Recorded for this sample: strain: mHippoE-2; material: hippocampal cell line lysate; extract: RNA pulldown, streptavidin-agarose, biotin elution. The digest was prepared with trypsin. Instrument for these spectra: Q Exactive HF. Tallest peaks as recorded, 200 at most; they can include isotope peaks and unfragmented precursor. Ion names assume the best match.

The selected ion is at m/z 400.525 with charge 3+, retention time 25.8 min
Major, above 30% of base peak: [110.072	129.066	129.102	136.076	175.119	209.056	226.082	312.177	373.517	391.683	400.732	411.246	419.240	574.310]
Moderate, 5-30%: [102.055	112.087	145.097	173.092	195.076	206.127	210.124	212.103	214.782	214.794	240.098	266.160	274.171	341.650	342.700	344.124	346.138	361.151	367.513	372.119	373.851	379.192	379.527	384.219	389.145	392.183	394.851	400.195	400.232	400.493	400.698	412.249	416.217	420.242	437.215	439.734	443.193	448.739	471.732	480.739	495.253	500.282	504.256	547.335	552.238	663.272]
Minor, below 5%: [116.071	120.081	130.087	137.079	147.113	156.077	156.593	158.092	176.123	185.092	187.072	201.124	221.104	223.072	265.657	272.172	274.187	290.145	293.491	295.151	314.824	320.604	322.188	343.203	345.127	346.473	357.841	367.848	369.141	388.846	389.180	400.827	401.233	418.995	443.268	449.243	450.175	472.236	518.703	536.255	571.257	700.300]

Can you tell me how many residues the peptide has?
Number of residues: 9.

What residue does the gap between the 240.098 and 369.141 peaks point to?
They sit 129.043 apart, and that matches glutamate (E) (residue mass 129.043).

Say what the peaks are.
mz,ion
175.12,y_1 +R
322.19,y_2 +F
419.24,y_3 +P
210.12,y_3^2+
547.34,y_4 +K
274.17,y_4^2+
342.70,y_5^2+ +H
416.22,y_6^2+ +M[Oxidation]
480.74,y_7^2+ +E
240.10,b_2 +[Gln->pyro-Glu]-QQ
369.14,b_3 +E
158.09,y_1-NH3
265.66,y_4-NH3^2+
384.22,y_6-CH4SO^2+
448.74,y_7-CH4SO^2+
471.73,y_7-H2O^2+
536.26,y_8-NH3^2+
223.07,b_2-NH3
212.10,a_2
379.19,precursor-CH4SO^3+
394.85,precursor-NH3^3+
102.06,Imm-E
110.07,Imm-H
112.09,Imm-R-NH3
120.08,Imm-F
176.12,y_1 isotope
343.20,y_5^2+ isotope
379.53,precursor-CH4SO^3+ isotope
420.24,y_3 isotope
449.24,y_7-CH4SO^2+ isotope
472.24,y_7-H2O^2+ isotope

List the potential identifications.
{"[Gln->pyro-Glu]-QQEM[Oxidation]HKPFR": "99%"}

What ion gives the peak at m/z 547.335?
Peak at m/z 547.335, assigned y_4: the last 4 residues (KPFR), charge 1+.

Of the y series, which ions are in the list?
y1, y2, y3, y4, y5, y6 and y7.

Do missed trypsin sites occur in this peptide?
No, none.